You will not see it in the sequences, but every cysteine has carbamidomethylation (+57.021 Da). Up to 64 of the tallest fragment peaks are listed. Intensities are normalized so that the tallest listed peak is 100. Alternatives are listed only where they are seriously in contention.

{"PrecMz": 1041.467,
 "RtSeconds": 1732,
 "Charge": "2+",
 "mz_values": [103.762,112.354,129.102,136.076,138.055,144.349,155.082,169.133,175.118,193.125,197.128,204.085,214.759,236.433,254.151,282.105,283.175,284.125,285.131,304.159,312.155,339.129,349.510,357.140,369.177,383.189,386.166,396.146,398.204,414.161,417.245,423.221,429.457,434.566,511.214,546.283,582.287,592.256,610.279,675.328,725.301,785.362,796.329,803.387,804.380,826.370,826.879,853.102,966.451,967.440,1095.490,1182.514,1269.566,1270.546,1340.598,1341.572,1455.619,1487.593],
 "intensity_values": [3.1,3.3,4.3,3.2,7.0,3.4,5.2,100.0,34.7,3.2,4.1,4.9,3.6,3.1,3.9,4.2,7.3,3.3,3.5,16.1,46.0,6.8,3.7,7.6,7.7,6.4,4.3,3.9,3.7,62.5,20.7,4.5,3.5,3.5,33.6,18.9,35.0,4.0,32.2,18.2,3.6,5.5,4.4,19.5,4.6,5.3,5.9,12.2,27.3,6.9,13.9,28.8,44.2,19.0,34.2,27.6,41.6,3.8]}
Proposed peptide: QTSGGPVDASSEYQQ(+0.98)ELER - very likely, 95%
Modified residues: deamidation on Q15; Molecular formula: C85H132N24O37; Intensity explained: 75%; Source protein: ATP synthase peripheral stalk subunit F6, mitochondrial (ATP5PF, P18859); Order not fixed by the main ion series: Q1-G5, P6-V7
Peak assignments:
169.13: int. PV-CO
414.16: b5-NH3
312.16: int. PVD
1269.57: y10
1455.62: y12
175.12: y1
1340.60: y11
511.21: b6-NH3
610.28: b7-NH3
1182.51: y9
966.45: y7
417.25: y3
803.39: y6
546.28: y4
675.33: y5
304.16: y2
1095.49: y8
369.18: int. GPVD
357.14: b4-NH3
383.19: int. PVDA
826.88: y14 2+ 13C
826.37: y14 2+
155.08: int. GP
197.13: int. PV
254.15: int. GPV
725.30: b8-NH3
136.08: Y immonium

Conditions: Sampled organism(s): Homo sapiens. The sample: run type: fraction series; material: post-mortem brain tissue; clinical group: dementia; fraction: ERLIC fraction 19. Proteolysis was carried out with trypsin. MS2 fragmentation method: HCD.